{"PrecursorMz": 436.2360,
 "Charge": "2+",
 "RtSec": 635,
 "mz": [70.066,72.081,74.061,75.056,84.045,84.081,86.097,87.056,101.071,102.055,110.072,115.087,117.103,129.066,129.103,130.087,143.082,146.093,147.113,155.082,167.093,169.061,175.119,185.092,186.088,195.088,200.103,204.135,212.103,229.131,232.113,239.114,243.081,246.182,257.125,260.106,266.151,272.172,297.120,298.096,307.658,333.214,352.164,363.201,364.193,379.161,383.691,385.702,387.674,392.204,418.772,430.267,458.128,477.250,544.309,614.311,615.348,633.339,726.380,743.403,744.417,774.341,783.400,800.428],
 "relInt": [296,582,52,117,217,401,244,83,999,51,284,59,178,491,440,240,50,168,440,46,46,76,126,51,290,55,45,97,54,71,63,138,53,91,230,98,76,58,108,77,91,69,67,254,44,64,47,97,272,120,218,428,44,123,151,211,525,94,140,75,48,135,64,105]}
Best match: AGQANPSVK
Reliability: 99%
Alternative assignments: none found
Modifications: none
Molecular formula: C36H62N12O13
Monoisotopic mass: 870.4559 Da
Bond coverage: 8 of 8
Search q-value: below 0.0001
From protein: Inactive dipeptidyl peptidase 10 (Dpp10, Q6NXK7)
Position in protein: 286-294
Protein's organism: Mus musculus
Observed mass: 870.457 Da
Order not shown by the fragments: none
Annotation:
70.066 imm. P
72.081 imm. V
84.045 imm. Q-NH3
84.081 imm. K-NH3
87.056 imm. N
101.071 a2
129.066 b2
129.103 y1-H2O
130.087 y1-NH3
147.113 y1
185.092 int. PS
186.088 int. GQ
200.103 int. QA
212.103 int. NP
229.131 a3
239.114 b3-H2O
246.182 y2
257.125 b3
333.214 y3
363.201 y7-H2O^2
392.204 y8-NH3^2
430.267 y4
544.309 y5
615.348 y6
726.380 y7-NH3
743.403 y7
783.400 y8-NH3
800.428 y8

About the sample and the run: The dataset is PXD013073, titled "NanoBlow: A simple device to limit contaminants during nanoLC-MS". In terms of species, the sample is from Mus musculus. Sample details: material: brain tryptic digest; dose: 100 ng peptide injected. The peptides come from proteins digested with trypsin. The fragmentation method was HCD, and the measurements were made on Q Exactive.